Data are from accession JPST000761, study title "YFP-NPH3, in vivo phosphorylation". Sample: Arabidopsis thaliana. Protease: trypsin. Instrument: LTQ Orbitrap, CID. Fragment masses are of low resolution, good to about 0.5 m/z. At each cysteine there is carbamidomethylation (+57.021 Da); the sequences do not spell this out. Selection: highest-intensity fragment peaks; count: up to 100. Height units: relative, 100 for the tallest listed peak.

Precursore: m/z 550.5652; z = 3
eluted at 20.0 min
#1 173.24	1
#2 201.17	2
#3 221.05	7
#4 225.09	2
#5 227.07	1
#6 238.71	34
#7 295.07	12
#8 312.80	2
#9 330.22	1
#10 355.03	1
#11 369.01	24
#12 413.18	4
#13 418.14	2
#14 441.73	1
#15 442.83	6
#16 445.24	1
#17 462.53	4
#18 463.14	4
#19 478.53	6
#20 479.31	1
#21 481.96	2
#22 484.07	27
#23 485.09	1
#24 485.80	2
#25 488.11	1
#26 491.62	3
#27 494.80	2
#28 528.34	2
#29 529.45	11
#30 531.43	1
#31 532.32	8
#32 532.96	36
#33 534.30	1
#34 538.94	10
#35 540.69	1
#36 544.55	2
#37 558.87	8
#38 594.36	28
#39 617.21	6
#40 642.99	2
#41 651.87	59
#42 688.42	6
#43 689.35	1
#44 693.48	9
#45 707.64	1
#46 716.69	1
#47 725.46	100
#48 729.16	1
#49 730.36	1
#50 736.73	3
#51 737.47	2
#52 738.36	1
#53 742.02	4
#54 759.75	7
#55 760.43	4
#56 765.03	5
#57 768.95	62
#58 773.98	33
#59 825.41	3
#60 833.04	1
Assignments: 418.14 (y3 +NER), 617.21 (y5 +AQ), 688.42 (y6 +A), 558.87 (y9^2+ +CMH), 594.36 (y10^2+ +A), 651.87 (y11^2+ +D), 725.46 (y12^2+ +M[+15.9949]), 484.07 (y12^3+), 768.95 (y13^2+ +S), 201.17 (b2 +LS), 463.14 (b4 +M[+15.9949]D), 528.34 (y4-H2O), 689.35 (y6 isotope)
Peptide: LSM[+15.9949]DACMHAAQNER (99%)
Modifications: oxidation on M3
Bonds covered: 8 of 13
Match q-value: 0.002
Neutral mass: 1648.674 Da
Order not shown by the fragments: C6-H8, A10-Q11, N12-R14